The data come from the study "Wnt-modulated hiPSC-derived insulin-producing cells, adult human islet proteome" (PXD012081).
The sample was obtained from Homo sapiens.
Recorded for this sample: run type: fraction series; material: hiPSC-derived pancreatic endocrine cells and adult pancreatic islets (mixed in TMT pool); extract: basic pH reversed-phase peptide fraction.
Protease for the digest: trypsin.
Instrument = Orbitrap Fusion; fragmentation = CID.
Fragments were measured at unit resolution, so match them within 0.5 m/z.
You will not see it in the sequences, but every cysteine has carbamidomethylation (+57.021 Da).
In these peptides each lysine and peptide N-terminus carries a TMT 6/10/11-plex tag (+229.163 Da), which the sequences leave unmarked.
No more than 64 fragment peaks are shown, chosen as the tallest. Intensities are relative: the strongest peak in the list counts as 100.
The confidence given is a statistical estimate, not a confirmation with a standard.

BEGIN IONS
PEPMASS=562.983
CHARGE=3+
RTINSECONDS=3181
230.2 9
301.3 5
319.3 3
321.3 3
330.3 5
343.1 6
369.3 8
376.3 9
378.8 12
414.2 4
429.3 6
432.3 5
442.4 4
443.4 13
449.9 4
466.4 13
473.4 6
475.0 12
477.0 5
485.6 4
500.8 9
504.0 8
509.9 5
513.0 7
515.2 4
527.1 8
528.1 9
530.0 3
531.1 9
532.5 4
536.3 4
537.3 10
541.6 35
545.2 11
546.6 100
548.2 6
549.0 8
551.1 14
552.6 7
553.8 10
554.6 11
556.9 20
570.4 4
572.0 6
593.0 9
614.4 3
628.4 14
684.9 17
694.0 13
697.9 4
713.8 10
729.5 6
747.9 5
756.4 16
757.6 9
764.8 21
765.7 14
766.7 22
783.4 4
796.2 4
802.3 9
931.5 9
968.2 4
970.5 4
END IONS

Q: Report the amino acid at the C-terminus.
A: R = arginine.

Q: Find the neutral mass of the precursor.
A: The calculation (m/z − 1.00728) × 3 returns 1685.927 Da.

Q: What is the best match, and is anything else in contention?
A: APSRDEGSLLLGSR
Probability correct: 99%

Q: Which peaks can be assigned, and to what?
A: 319.3: y3, 432.3: y4, 545.2: y5, 802.3: y8, 931.5: y9, 466.4: y9++, 694.0: y13++, 756.4: b5, 378.8: b5++, 443.4: b6++, 572.0: b9++, 628.4: b10++, 713.8: b12++, 414.2: y4-H2O, 684.9: b11++ or y13-H2O++, 757.6: b5 M+1

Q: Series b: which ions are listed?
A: b5, b6, b9, b10 and b12.

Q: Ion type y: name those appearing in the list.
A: y3, y4, y5, y8, y9 and y13.

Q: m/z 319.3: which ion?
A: Identity of m/z 319.3: y3 - the last 3 residues (GSR), charge 1+.